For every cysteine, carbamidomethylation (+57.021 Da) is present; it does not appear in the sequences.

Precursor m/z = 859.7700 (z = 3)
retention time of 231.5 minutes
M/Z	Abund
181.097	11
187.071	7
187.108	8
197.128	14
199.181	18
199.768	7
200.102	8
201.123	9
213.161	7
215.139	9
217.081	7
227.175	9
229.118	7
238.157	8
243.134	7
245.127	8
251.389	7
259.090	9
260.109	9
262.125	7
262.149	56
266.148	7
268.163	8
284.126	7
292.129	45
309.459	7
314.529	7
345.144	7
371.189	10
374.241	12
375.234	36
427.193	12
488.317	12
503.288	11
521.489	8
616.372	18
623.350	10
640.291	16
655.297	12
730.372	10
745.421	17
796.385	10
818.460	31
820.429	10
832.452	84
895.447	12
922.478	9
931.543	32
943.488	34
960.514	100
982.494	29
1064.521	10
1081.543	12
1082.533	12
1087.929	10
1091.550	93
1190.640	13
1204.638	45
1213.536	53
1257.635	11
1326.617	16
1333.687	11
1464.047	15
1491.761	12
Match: VSPVNDVDVGVYQLMQSEQLLSR picked at isotope +1
ID confidence: 0.50
Next best: VSPVNDVDVGVYQ(deam)LMQSEQLLSR (0.30); VSPVN(deam)DVDVGVYQLMQSEQLLSR (0.10)
Source protein: Charged multivesicular body protein 7 (CHMP7, Q8WUX9)
Location: 231-253
Neutral mass: 2576.288 Da (M+1 peak)
Labelled peaks for the leading candidate: {"b2": 187.11, "internal PV": 197.13, "internal LL-28": 199.18, "internal LS": 201.12, "internal SE": 217.08, "internal LL": 227.18, "y2-17": 245.13, "y2": 262.15, "b3-18": 266.15, "internal YQ": 292.13, "y3": 375.23, "y4": 488.32, "y5": 616.37, "internal PVNDVD": 640.29, "y6": 745.42, "y7": 832.45, "y8-17": 943.49, "y8": 960.51, "b10": 982.49, "b11-17": 1064.52, "b11": 1081.54, "y9": 1091.55, "y10": 1204.64}

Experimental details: Derived from Homo sapiens. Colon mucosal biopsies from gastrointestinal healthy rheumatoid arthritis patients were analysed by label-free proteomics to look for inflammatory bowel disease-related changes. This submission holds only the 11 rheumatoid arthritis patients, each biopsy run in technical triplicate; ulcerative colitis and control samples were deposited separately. Experimental condition: material: colon mucosa biopsy; clinical group: rheumatoid arthritis, gastrointestinal healthy; method: label-free LC-MS/MS, Q Exactive Plus, positive DDA. The proteins underwent trypsin digestion. The spectra were recorded with HCD fragmentation.